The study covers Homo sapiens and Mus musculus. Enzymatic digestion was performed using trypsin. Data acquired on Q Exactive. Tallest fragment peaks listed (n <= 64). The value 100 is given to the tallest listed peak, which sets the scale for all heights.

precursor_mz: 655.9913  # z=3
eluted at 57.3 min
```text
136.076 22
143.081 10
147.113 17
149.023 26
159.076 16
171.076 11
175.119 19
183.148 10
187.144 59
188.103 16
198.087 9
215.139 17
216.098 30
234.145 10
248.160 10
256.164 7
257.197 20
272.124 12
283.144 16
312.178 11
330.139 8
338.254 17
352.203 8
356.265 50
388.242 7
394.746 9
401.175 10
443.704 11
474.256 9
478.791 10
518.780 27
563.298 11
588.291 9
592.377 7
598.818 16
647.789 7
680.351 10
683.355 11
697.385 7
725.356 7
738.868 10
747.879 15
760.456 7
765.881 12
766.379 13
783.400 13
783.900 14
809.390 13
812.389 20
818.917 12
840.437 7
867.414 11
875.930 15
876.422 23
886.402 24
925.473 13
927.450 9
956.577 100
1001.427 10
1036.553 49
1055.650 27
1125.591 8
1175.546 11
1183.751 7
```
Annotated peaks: {"175.119": "y1 +R", "312.178": "y2 +H", "1036.553": "y8", "518.780": "y8²⁺", "683.355": "y11²⁺ +ESL", "747.879": "y12²⁺ +E", "783.400": "y13²⁺ +A", "818.917": "y14²⁺ +A", "875.930": "y15²⁺ +N", "216.098": "b2 +NT", "330.139": "b3 +N", "401.175": "b4 +A", "680.351": "y5-NH3", "738.868": "y12-H2O²⁺", "198.087": "b2-H2O", "188.103": "a2", "272.124": "int. AAE", "783.900": "y13²⁺ isotope"}
Matches:
1. NTNAAEESLPEIQKEHR | 99%
Elemental formula: C81H132N26O31
Precursor mass error: -1.6 ppm
Cleavages seen: 8 of 16
Protein's organism: Homo sapiens
Neutral mass: 1964.952 Da
Residues the ladder does not order: N1-T2, E7-L9, P10-E15